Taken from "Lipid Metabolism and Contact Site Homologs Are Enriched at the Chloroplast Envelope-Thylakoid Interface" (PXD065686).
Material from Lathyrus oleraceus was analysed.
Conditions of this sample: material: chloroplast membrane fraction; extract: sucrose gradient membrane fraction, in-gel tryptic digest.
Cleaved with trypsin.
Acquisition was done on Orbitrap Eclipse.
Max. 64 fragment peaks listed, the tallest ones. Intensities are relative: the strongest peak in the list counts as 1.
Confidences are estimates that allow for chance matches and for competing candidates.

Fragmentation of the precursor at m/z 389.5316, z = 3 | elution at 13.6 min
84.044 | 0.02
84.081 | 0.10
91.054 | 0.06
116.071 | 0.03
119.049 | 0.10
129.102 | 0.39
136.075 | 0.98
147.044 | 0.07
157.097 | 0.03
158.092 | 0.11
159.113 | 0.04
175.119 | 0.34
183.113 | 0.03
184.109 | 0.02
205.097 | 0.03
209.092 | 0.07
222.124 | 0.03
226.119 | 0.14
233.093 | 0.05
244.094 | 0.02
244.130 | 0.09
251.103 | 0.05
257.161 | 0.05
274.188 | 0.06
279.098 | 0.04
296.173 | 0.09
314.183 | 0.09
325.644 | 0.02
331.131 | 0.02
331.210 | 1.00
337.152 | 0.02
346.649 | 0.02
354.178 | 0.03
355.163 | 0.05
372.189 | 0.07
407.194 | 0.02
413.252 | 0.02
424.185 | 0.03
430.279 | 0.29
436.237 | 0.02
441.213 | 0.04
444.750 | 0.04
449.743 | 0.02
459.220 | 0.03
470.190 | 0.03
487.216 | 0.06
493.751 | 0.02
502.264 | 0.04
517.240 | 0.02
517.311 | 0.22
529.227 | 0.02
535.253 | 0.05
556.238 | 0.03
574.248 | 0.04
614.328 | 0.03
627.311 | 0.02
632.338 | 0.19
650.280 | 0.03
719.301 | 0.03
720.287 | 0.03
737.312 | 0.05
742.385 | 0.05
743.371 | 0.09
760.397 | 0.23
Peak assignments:
175.119	y1 +R
274.188	y2 +V
331.210	y3 +G
430.279	y4 +V
517.311	y5 +S
632.338	y6 +D
760.397	y7 +Q
444.750	y8^2+ +K
502.264	y9^2+ +D
279.098	b2 +YD
407.194	b3 +K
535.253	b4 +Q
650.280	b5 +D
325.644	b5^2+
737.312	b6 +S
158.092	y1-17
257.161	y2-17
314.183	y3-17
413.252	y4-17
614.328	y6-18
742.385	y7-18
743.371	y7-17
372.189	y7-17^2+
436.237	y8-17^2+
493.751	y9-17^2+
517.240	b4-18
719.301	b6-18
720.287	b6-17
251.103	a2
129.102	internal VG-28
157.097	internal VG
244.094	internal QD
244.130	internal DK
459.220	internal KQDS
487.216	internal DKQD
84.044	imm Q-17
84.081	imm K-17
136.075	imm Y
Candidate peptides:
- YDKQDSVGVR (near certain)
Monoisotopic mass: 1165.5728 Da
Precursor error: +0.2 ppm
Explained intensity: 82%
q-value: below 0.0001
Protein's organism: Pisum sativum
Precursor neutral mass: 1165.573 Da
Stretches of unproven order: none